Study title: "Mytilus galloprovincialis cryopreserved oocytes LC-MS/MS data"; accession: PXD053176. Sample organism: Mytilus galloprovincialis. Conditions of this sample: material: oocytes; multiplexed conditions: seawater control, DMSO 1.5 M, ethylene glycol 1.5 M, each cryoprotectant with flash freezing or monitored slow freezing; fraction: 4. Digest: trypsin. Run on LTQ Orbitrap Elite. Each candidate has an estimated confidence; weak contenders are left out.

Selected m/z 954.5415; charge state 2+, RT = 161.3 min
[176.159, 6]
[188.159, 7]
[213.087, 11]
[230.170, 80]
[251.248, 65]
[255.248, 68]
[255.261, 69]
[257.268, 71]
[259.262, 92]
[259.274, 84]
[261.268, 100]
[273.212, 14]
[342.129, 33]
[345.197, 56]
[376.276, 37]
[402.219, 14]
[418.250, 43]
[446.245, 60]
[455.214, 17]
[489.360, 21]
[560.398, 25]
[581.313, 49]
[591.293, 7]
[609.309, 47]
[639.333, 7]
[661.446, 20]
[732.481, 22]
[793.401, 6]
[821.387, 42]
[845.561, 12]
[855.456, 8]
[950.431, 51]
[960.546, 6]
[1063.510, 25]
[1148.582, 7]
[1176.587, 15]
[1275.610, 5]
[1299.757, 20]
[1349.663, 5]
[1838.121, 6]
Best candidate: (+229.16)-DTYPDELLATALK(+229.16), probability 99%
Elemental formula: C81[13C]8H144N16[15N]2O27
Monoisotopic mass: 1907.0657 Da
Precursor error: +1.4 ppm
Bonds covered: 11 of 12
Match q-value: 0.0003
Peak labels: internal PD at 213.087, cleaved tag at 230.170, internal PDE at 342.129, b1 at 345.197, y1 at 376.276, a2 at 418.250, b2 at 446.245, internal PDEL at 455.214, y2 at 489.360, y3 at 560.398, a3 at 581.313, b3-18 at 591.293, b3 at 609.309, internal PDELLA at 639.333, y4 at 661.446, y5 at 732.481, b5 at 821.387, y6 at 845.561, b6 at 950.431, b7 at 1063.510, b8 at 1176.587, y10 at 1299.757